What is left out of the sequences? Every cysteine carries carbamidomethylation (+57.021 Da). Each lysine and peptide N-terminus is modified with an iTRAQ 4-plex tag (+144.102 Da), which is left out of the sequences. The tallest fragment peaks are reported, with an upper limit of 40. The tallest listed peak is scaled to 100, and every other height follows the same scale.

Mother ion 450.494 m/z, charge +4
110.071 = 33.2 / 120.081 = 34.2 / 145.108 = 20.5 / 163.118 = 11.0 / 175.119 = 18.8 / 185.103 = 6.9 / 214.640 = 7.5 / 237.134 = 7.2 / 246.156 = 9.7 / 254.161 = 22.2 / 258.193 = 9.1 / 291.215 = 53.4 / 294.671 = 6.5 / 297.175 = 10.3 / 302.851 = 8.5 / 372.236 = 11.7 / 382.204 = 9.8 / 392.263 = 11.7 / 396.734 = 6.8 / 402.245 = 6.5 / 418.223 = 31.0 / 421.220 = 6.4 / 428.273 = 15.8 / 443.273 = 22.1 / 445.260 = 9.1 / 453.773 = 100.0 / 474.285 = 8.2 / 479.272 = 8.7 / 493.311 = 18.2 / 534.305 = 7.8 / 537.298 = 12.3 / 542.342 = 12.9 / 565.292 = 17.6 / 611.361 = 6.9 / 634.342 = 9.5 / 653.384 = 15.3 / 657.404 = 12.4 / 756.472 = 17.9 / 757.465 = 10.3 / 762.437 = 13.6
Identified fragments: 291.215 = y1; 428.273 = y2; 214.640 = y2^2; 653.384 = y4; 453.773 = y6^2; 302.851 = y6^3; 258.193 = b1; 418.223 = b2; 565.292 = b3; 396.734 = y5-NH3^2; 445.260 = y6-NH3^2; 537.298 = a3; 254.161 = int. PR; 479.272 = int. PRPQ; 110.071 = H immonium; 120.081 = F immonium; 145.108 = tag ion
First choice: ICFVNDPRPQHK (0.99)
Modified residues: only the fixed ones; Molecular formula: C74[13C]6H127N23[15N]2O20S; Theoretical neutral mass: 1797.9552 Da; Explained intensity: 61%; Bond coverage: 7 of 11; Species: Mus musculus; Observed mass: 1797.947 Da

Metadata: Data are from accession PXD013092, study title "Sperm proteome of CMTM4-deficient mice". The analysed material came from Mus musculus. Sample conditions: material: sperm; itraq mix: Cmtm4 knockout and wild type. Proteins were digested with trypsin. The peptides were measured on Q Exactive.